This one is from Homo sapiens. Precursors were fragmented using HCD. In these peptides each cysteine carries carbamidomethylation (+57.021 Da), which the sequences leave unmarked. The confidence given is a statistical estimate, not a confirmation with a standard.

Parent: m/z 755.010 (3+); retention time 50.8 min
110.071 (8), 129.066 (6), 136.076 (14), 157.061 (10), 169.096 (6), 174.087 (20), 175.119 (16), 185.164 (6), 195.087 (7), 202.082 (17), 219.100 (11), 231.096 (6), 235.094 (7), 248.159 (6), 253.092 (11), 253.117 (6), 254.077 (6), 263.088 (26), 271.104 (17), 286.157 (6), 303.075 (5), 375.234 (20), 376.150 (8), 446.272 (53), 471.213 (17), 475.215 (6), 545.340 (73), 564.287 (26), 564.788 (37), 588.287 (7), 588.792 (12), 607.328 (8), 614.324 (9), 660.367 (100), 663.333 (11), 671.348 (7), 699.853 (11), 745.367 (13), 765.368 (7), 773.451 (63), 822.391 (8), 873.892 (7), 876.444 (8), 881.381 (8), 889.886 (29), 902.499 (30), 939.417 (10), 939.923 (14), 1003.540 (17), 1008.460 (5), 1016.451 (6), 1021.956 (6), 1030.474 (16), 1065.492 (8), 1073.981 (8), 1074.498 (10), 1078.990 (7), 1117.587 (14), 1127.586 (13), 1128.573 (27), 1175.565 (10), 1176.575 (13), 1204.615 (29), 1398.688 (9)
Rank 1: SCIVCNMGHSNTEIDVASLR
Confidence: 90%
Next best: n/a
Modifications: only the fixed ones; Elemental formula: C90H151N29O33S3; Source protein: Adenosylhomocysteinase 3 (AHCYL2, Q96HN2); Precursor neutral mass: 2262.008 Da
What each peak is: 110.071 Imm-H | 174.087 internal SN-CO | 175.119 y1 | 195.087 internal GH | 202.082 internal SN | 231.096 internal TE | 375.234 y3 | 446.272 y4 | 545.340 y5 | 660.367 y6 | 699.853 y13^2+ | 765.368 y14^2+ | 773.451 y7 | 822.391 y15^2+ | 902.499 y8 | 1003.540 y9 | 1117.587 y10 | 1204.615 y11 | 1398.688 y13